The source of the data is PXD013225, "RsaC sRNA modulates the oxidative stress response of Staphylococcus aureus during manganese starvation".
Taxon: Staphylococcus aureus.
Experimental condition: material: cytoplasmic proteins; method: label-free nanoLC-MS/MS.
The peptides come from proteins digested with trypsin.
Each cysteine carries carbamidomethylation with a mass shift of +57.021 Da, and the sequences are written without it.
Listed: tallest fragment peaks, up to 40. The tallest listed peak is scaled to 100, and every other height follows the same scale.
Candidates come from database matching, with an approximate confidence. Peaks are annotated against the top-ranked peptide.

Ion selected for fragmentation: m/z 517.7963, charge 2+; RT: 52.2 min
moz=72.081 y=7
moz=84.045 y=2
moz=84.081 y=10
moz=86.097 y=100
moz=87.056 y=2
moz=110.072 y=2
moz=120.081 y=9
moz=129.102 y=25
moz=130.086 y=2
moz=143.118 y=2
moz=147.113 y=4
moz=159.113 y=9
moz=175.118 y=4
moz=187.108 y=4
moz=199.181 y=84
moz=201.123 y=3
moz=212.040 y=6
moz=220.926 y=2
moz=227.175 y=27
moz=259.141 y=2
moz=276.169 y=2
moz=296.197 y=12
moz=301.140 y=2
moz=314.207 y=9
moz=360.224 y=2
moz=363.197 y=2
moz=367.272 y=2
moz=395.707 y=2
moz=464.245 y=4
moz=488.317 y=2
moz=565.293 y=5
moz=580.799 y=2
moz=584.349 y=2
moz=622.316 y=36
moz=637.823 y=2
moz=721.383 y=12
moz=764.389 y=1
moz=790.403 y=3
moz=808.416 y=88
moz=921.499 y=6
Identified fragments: {"175.118": "y1 +R", "276.169": "y2 +T", "363.197": "y3 +S", "464.245": "y4 +T", "565.293": "y5 +T", "622.316": "y6 +G", "721.383": "y7 +V", "808.416": "y8 +S", "921.499": "y9 +I", "227.175": "b2 +II", "314.207": "b3 +S", "259.141": "y2-NH3", "790.403": "y8-H2O", "395.707": "y8-H2O 2+", "296.197": "b3-H2O", "199.181": "a2", "159.113": "internal SV-CO", "187.108": "internal SV", "201.123": "internal IS", "72.081": "imm(V)", "86.097": "imm(L/I)"}
First choice: IISVGTTSTR
Est. probability: 99%
Modified residues: none; Elemental formula: C43H79N13O16; Bond coverage: 9 of 9; Source protein: S-adenosylmethionine:tRNA ribosyltransferase-isomerase (queA, P65950); Residues: 249-258; Protein's organism: Staphylococcus aureus; Residues whose order the peaks leave open: none